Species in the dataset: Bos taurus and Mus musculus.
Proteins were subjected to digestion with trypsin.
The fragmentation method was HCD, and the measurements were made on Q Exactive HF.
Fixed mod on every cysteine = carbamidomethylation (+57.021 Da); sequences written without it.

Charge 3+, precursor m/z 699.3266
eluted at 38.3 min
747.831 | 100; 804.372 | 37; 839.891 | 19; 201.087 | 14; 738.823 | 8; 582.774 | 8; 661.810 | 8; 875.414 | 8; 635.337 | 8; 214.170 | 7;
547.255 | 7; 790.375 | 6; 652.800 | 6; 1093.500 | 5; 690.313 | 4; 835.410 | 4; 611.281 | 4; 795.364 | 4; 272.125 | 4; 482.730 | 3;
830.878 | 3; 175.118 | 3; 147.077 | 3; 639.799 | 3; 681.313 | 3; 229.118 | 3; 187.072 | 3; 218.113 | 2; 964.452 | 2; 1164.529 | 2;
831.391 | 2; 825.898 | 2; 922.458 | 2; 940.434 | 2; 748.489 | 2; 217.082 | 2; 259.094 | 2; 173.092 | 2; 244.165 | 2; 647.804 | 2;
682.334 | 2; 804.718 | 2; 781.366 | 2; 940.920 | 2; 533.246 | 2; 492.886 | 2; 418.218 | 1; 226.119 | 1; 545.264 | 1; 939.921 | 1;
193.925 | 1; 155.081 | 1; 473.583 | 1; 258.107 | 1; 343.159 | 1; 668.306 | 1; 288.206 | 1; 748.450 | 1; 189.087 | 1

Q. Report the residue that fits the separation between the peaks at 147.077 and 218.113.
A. A residue mass of 71.037, that of alanine (A), matches the observed gap of 71.036.

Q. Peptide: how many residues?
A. Its length is 21 residues.

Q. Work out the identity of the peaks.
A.
747.831  b14^2
804.372  b15^2
839.891  b16^2
201.087  internal EA
738.823  b14-H2O^2
582.774  b10^2
661.810  b12^2
875.414  y10
547.255  b9^2
652.800  b12-H2O^2
1093.500  b9
690.313  b13^2
835.410  b7
611.281  b11^2
795.364  b15-H2O^2
272.125  internal AAE
482.730  b8^2
830.878  b16-H2O^2
147.077  y2
681.313  b13-H2O^2
229.118  internal DL
187.072  internal GE
218.113  y3
964.452  b8
1164.529  b10
831.391  b16-NH3^2
259.094  internal EE
173.092  internal EA-CO
418.218  b7^2
939.921  b18^2
258.107  internal EAG
343.159  internal AAEA

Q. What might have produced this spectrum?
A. RLQNGEHEEAGTGDLAAEAAG
Conf.: very high

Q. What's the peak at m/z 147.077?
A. m/z 147.077 is labelled y2, which refers to the last 2 residues (AG), charge 1+.

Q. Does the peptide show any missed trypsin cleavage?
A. The enzyme failed to cut after R1, giving a count of 1.

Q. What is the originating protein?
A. Guanylyl cyclase-activating protein 1 (Guca1a, P43081, Mus musculus), residues 182 to 202.

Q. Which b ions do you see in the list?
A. b7, b8, b9, b10, b11, b12, b13, b14, b15, b16 and b18.